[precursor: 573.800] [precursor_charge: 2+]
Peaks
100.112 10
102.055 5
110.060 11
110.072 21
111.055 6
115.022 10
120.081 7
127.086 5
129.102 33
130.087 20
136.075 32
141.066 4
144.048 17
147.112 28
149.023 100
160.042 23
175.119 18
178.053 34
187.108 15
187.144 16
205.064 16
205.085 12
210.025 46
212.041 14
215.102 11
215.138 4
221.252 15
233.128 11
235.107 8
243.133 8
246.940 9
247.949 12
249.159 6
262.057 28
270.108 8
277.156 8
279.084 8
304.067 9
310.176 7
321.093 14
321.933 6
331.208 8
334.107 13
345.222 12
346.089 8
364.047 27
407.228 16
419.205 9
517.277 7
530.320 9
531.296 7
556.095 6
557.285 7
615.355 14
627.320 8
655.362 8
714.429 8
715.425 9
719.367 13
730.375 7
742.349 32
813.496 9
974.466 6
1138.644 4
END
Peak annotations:
175.119 y1 +R
345.222 y3 +LG
615.355 y6 +AQA
714.429 y7 +V
813.496 y8 +V
205.064 b2 +M(ox)G
334.107 b3 +E
141.066 b2-CH4SO
270.108 b3-CH4SO
102.055 immonium E
First choice: M(ox)GEVVAQALGR
Certainty: 0.90
Backbone bonds with an ion: 6 of 10; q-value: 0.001; Precursor neutral mass: 1145.585 Da; Stretches of unproven order: M1-G2, A6-A8, L9-G10

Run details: Cleaved with trypsin. Measured on Orbitrap Fusion. Where isotope peaks gave a fragment's charge, it was converted to its singly charged m/z.